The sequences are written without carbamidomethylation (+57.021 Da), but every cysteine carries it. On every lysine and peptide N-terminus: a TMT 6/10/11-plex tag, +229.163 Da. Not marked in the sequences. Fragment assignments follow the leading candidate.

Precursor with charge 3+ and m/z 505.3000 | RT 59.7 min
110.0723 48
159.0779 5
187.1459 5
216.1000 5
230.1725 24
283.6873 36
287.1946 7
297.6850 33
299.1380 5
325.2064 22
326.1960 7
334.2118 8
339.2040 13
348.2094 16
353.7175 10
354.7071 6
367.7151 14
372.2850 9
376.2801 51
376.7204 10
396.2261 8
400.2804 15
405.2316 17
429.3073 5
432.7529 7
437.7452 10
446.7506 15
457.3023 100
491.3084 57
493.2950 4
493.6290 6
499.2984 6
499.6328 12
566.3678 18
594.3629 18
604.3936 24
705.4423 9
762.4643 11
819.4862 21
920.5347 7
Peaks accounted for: y1 +K 376.2801 | y2 +D 491.3084 | y3 +I 604.3936 | y4 +T 705.4423 | y5 +G 762.4643 | y6 +G 819.4862 | y7 +T 920.5347 | b1 +G 287.1946 | b2 +L 400.2804 | b3 +G 457.3023 | b4 +H 594.3629 | b4²⁺ 297.6850 | b5²⁺ +T 348.2094 | b6²⁺ +G 376.7204 | b7²⁺ +G 405.2316 | b5-H2O²⁺ 339.2040 | b6-H2O²⁺ 367.7151 | b7-H2O²⁺ 396.2261 | b8-H2O²⁺ 446.7506 | a2 372.2850 | a3 429.3073 | a4 566.3678 | precursor-H2O³⁺ 499.2984 | internal TG 159.0779 | internal TGG 216.1000 | imm(H) 110.0723 | tag ion 230.1725
Possible sequences:
* GLGHTGGTIDK 0.99
Intensity explained: 81%; Backbone bonds with an ion: 10 of 10; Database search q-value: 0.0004; Order not fixed by the main ion series: none

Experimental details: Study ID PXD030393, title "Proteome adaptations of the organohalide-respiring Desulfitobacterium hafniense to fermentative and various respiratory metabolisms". Material from Desulfitobacterium hafniense DCB-2 was analysed. Sample conditions: strain: DCB-2; material: cells; extract: OFF-Gel peptide fraction; fraction: 09. The protein sample was treated with trypsin for digestion. The peptide ions were fragmented by HCD; the mass spectrometer was Orbitrap Fusion Lumos.